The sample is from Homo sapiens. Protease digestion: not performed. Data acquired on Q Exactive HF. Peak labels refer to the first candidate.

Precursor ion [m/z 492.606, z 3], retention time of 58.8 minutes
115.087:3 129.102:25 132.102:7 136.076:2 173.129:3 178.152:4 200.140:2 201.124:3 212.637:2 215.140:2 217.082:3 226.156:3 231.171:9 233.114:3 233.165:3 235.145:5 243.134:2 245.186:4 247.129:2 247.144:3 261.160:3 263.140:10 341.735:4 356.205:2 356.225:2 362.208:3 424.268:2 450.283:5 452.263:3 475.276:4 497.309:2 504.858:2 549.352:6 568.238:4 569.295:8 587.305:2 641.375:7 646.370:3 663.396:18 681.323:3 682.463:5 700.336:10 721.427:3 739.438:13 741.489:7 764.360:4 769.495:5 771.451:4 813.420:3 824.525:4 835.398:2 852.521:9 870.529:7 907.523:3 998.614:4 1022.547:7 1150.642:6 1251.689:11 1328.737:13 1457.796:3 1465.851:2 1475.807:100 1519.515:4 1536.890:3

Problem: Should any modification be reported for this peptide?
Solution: Yes. On the peptide: cyclisation to pyroglutamate on the N-terminus.

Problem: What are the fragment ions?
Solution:
450.283  y3
549.352  y4
663.396  y5
907.523  y7
1022.547  y8
1150.642  y9
1251.689  y10
569.295  b5
700.336  b6
813.420  b7
646.370  y5-NH3
1475.807  precursor

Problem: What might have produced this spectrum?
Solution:
1. [Gln->pyro-Glu]-QLTKDMINVKRF (prob. 99%)

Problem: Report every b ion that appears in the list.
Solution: b5, b6 and b7.

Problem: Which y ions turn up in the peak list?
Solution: y3, y4, y5, y7, y8, y9 and y10.

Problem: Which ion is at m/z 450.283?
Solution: m/z 450.283, ion y3, the last 3 residues (KRF), charge 1+.

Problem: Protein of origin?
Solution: Glycine--tRNA ligase (GARS1, P41250), residues 550 to 561.